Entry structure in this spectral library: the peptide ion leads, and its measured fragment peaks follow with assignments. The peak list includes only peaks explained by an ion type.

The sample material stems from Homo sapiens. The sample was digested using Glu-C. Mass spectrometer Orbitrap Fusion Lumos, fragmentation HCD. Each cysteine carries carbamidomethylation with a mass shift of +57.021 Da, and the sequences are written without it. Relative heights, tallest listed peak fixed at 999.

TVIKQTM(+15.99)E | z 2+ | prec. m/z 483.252
84.044	102	E-H2O immonium
84.081	244	K-NH3 immonium
86.096	118	L/I immonium
101.071	90	Q immonium
102.055	85	E immonium
130.050	51	y1-H2O
148.061	184	y1
173.129	999	a2
201.124	269	b2
231.099	31	y2-CH4SO
242.186	44	int IK
295.096	39	y2
314.208	25	b3
370.246	50	int IKQ
396.144	31	y3
451.255	66	p-CH4SO++
471.297	26	int IKQT
506.192	35	y4-H2O
524.205	57	y4
634.290	37	y5-H2O
652.299	128	y5
671.411	35	b6
701.387	93	y6-CH4SO
747.371	30	y6-H2O
765.385	330	y6
Chance of being right: 99%

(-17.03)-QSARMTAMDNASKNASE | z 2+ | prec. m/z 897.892
148.060	138	y1
158.092	176	int NA-CO
186.087	242	int NA
198.123	145	int SK-H2O
216.134	407	int SK
235.092	313	y2
273.119	233	int NAS
401.213	144	int NASK
420.171	174	y4
426.209	143	b4
548.267	399	y5
580.743	303	b11++
635.297	216	y6
658.297	182	b6
679.303	152	b13-H2O++
679.796	192	b13-NH3++
729.336	337	b7
736.325	259	b14-H2O++
736.822	987	b14-NH3++
745.332	506	b14++
763.342	175	y14++
772.332	234	b15-NH3++
772.839	242	b15-NH3++ isotope
780.848	387	b15++
860.372	506	b8
975.400	956	b9
1089.443	393	b10
1132.490	444	a11
1160.483	778	b11
1219.517	211	a12
1220.520	308	y12-H2O
1229.493	351	b12-H2O
1247.515	999	b12
1375.607	280	b13
1376.610	461	b13 isotope
Chance of being right: 99%